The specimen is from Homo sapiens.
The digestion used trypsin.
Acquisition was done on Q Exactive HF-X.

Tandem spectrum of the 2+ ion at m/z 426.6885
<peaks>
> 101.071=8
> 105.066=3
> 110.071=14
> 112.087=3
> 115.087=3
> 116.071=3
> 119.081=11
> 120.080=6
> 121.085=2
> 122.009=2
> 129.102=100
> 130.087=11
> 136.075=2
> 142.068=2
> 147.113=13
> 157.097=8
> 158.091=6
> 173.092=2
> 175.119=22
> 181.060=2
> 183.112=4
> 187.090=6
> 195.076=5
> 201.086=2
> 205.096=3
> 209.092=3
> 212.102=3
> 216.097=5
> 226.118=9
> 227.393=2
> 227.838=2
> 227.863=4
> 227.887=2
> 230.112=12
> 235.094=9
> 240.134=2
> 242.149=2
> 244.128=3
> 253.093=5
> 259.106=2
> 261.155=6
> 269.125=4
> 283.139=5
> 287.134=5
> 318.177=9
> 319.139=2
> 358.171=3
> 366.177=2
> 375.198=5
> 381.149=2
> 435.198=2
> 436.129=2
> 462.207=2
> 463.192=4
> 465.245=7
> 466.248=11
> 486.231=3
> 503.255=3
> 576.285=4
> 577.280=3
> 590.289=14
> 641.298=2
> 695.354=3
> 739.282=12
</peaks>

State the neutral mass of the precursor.
The neutral mass is 851.362 Da, from (m/z − 1.00728) × 2.

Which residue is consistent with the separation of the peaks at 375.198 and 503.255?
The separation is 128.057, consistent with glutamine (Q) at residue mass 128.059.

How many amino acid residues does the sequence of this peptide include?
A total of 7 residues.

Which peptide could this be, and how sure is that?
IC[Methylthio]SQAER - confident

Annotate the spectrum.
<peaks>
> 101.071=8 [Imm-Q]
> 105.066=3 [unassigned]
> 110.071=14 [unassigned]
> 112.087=3 [Imm-R-NH3]
> 115.087=3 [unassigned]
> 116.071=3 [unassigned]
> 119.081=11 [unassigned]
> 120.080=6 [unassigned]
> 121.085=2 [unassigned]
> 122.009=2 [unassigned]
> 129.102=100 [unassigned]
> 130.087=11 [unassigned]
> 136.075=2 [unassigned]
> 142.068=2 [unassigned]
> 147.113=13 [unassigned]
> 157.097=8 [unassigned]
> 158.091=6 [y1-NH3]
> 173.092=2 [unassigned]
> 175.119=22 [y1]
> 181.060=2 [unassigned]
> 183.112=4 [unassigned]
> 187.090=6 [unassigned]
> 195.076=5 [unassigned]
> 201.086=2 [unassigned]
> 205.096=3 [unassigned]
> 209.092=3 [unassigned]
> 212.102=3 [unassigned]
> 216.097=5 [unassigned]
> 226.118=9 [unassigned]
> 227.393=2 [unassigned]
> 227.838=2 [unassigned]
> 227.863=4 [unassigned]
> 227.887=2 [unassigned]
> 230.112=12 [unassigned]
> 235.094=9 [a2]
> 240.134=2 [unassigned]
> 242.149=2 [unassigned]
> 244.128=3 [unassigned]
> 253.093=5 [unassigned]
> 259.106=2 [unassigned]
> 261.155=6 [unassigned]
> 269.125=4 [unassigned]
> 283.139=5 [unassigned]
> 287.134=5 [y2-NH3]
> 318.177=9 [unassigned]
> 319.139=2 [unassigned]
> 358.171=3 [y3-NH3]
> 366.177=2 [unassigned]
> 375.198=5 [y3]
> 381.149=2 [unassigned]
> 435.198=2 [unassigned]
> 436.129=2 [unassigned]
> 462.207=2 [unassigned]
> 463.192=4 [unassigned]
> 465.245=7 [unassigned]
> 466.248=11 [unassigned]
> 486.231=3 [y4-NH3]
> 503.255=3 [y4]
> 576.285=4 [unassigned]
> 577.280=3 [unassigned]
> 590.289=14 [y5]
> 641.298=2 [unassigned]
> 695.354=3 [unassigned]
> 739.282=12 [y6]
</peaks>

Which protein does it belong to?
Paired amphipathic helix protein Sin3a (SIN3A, Q96ST3), residues 909 to 915.

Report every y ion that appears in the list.
y1, y3, y4, y5 and y6.

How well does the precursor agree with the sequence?
The calculated value is m/z 426.6888, and the resulting error is -0.6 ppm.

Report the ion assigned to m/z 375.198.
At m/z 375.198 the ion is y3, which denotes the last 3 residues (AER), charge 1+.